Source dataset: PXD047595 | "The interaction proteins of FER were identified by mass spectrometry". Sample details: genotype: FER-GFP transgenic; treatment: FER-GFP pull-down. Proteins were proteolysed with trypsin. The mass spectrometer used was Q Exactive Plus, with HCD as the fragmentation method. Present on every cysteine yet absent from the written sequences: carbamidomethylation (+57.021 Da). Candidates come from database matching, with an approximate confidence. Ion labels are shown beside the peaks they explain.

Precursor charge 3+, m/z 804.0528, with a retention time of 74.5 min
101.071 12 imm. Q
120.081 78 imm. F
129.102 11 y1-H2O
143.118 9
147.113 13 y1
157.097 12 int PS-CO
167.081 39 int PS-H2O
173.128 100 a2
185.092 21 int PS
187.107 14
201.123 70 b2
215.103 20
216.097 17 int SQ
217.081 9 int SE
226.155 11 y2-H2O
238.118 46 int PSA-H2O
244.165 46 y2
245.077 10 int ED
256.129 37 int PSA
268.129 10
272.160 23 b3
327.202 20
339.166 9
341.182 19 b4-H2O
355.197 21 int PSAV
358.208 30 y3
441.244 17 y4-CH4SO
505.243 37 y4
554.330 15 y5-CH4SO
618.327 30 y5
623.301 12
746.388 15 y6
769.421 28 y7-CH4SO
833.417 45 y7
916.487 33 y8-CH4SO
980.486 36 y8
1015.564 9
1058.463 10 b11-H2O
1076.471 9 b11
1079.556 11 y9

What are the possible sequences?
SLASEDSDGLTPSAVFSQIM[+15.9949]NPK
Probability: 0.99

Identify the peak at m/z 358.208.
The ion at m/z 358.208 is y3, corresponding to the last 3 residues (NPK), charge 1+.

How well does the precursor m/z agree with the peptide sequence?
Compared with the calculated m/z (804.0529), the error amounts to -0.2 ppm.

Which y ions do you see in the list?
y1, y2, y3, y4, y5, y6, y7, y8 and y9.